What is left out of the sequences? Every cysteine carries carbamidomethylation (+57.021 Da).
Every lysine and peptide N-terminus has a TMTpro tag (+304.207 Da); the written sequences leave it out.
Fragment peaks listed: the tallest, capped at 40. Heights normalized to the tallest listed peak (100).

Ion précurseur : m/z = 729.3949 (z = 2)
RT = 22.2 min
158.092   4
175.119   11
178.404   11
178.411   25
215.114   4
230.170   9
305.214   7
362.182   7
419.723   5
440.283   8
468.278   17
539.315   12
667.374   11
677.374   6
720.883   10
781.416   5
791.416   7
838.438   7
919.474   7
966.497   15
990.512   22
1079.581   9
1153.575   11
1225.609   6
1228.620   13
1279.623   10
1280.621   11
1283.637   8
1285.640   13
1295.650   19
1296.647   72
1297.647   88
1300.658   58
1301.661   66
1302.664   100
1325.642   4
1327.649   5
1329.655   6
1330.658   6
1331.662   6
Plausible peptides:
  YAQNGQLFGR | 0.99
Calculated mass: 1456.7748 Da | Mass error: +0.3 ppm | Intensity explained: 23% | Bonds covered: 8 of 9 | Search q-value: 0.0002 | Source protein: Probable helicase with zinc finger domain (HELZ, P42694) | Observed mass: 1456.775 Da | Order taken from the database: F8-G9
Labelled peaks:
175.119,y1
677.374,y6
791.416,y7
919.474,y8
990.512,y9
468.278,b1
539.315,b2
667.374,b3
781.416,b4
838.438,b5
966.497,b6
1079.581,b7
158.092,y1-NH3
215.114,y2-NH3
362.182,y3-NH3
440.283,a1
720.883,precursor-NH3^2
305.214,whole tag

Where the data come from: Sampled organism(s): Homo sapiens. Sample conditions: strain: HCT116; material: cell lysate; extract: soluble fraction after 48-58 °C heat gradient; multiplexed treatments: water control, O-acetyl-ADP-ribose, ADP-ribose, nicotinamide, NAD, AMP (1 mM each). The protein sample was treated with trypsin for digestion. Fragmentation was carried out by HCD, with Orbitrap Fusion Lumos as the instrument.